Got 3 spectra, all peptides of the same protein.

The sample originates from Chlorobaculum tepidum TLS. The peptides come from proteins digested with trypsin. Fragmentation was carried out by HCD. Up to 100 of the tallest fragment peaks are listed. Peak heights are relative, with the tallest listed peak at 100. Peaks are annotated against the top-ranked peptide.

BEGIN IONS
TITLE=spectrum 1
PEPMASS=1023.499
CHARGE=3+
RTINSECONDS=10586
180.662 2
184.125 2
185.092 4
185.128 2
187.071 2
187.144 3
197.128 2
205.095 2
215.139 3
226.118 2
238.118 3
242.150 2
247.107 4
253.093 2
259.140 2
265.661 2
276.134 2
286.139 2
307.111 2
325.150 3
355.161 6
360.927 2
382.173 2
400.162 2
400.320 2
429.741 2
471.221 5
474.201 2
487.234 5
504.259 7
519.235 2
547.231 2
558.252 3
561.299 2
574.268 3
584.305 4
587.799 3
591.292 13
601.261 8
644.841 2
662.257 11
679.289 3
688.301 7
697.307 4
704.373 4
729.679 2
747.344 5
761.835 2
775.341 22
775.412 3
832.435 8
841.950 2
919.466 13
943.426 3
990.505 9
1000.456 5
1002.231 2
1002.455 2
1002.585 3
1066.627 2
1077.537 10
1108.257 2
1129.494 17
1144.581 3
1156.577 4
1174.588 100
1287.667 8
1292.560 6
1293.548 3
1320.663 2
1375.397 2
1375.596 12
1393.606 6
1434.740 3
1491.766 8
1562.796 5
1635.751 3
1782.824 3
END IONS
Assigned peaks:
mz,ion
504.259,y(4)
591.292,y(5) +S
704.373,y(6) +I
775.412,y(7) +A
832.435,y(8) +G
919.466,y(9) +S
990.505,y(10) +A
1077.537,y(11) +S
1174.588,y(12) +P
587.799,y(12)²⁺
1287.667,y(13) +I
1434.740,y(14) +F
1491.766,y(15) +G
1562.796,y(16) +A
547.231,b(4)
662.257,b(5) +D
775.341,b(6) +L
943.426,b(8) +PA
1000.456,b(9) +G
1129.494,b(10) +E
1292.560,b(11) +Y
1393.606,b(12) +T
697.307,b(12)²⁺
259.140,y(2)-NH3
487.234,y(4)-NH3
574.268,y(5)-NH3
1156.577,y(12)-H2O
1375.596,b(12)-H2O
688.301,b(12)-H2O²⁺
382.173,a(3)
519.235,a(4)
747.344,a(6)
185.092,internal PS
185.128,internal IA
187.071,internal GE
187.144,internal TI-CO
197.128,internal TI-H2O
205.095,internal GF
215.139,internal TI
226.118,internal PAG
242.150,internal IAG
253.093,internal HD
276.134,internal AGF
355.161,internal PAGE
400.162,internal DFH
471.221,internal PSASGA
Plausible peptides:
* FDFHDLPAGEYTIAGFIPSASGAISPMTR, probability 0.99

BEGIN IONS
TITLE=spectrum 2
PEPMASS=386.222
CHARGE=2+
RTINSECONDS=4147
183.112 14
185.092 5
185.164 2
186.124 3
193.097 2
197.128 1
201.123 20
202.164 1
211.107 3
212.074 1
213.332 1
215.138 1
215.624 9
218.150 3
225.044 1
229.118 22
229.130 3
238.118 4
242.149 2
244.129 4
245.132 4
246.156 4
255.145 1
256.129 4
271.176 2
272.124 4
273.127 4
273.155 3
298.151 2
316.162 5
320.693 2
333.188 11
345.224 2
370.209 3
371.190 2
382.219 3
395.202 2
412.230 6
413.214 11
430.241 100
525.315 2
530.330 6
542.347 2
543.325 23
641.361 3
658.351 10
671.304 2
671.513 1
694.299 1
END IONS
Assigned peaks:
mz,ion
246.156,y(2) +AR
333.188,y(3) +S
430.241,y(4) +P
215.624,y(4)²⁺
543.325,y(5) +I
658.351,y(6) +D
229.118,b(2) +LD
229.130,y(2)-NH3
316.162,y(3)-NH3
412.230,y(4)-H2O
413.214,y(4)-NH3
525.315,y(5)-H2O
211.107,b(2)-H2O
201.123,a(2)
185.092,internal PS
238.118,internal PSA-H2O
256.129,internal PSA
Plausible peptides:
* LDIPSAR, probability 0.99

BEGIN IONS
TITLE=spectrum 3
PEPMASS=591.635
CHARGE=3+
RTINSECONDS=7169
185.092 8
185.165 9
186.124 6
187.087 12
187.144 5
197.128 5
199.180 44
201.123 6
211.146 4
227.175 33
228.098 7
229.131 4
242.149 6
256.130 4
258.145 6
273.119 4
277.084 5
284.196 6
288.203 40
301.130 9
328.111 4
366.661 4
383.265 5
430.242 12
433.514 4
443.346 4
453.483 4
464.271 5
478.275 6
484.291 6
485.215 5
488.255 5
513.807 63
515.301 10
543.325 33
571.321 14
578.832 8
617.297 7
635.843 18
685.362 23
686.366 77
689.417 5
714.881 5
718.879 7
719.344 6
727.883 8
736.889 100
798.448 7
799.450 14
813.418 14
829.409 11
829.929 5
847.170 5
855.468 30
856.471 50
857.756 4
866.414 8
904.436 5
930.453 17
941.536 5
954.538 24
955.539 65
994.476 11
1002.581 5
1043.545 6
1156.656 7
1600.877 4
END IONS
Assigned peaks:
mz,ion
430.242,y(4)
543.325,y(5) +I
464.271,y(8)²⁺ +RLD
513.807,y(9)²⁺ +V
571.321,y(10)²⁺ +D
635.843,y(11)²⁺ +E
686.366,y(12)²⁺ +T
736.889,y(13)²⁺ +T
829.929,y(14)²⁺ +W
301.130,b(3) +GGW
229.131,y(2)-NH3
727.883,y(13)-H2O²⁺
485.215,b(5)-H2O
256.130,internal PSA
484.291,internal DVRL
Plausible peptides:
* GGWTTEDVRLDIPSAR, probability 0.99
Probable co-eluting peptide: LIVGLGNPELR (2+), giving b(2) 227.175, y(2) 288.203, b(4) 383.265, y(6) 685.362, y(7) 798.448, y(8) 855.468, y(9) 954.538

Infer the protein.
SbsA Ig-like domain-containing protein (CT2013, Q8KAY5).

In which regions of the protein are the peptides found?
FDFHDLPAGEYTIAGFIPSASGAISPMTR (504-532), GGWTTEDVRLDIPSAR (556-571), LDIPSAR (565-571).

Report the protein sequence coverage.
They cover 45 of 584 residues (8%).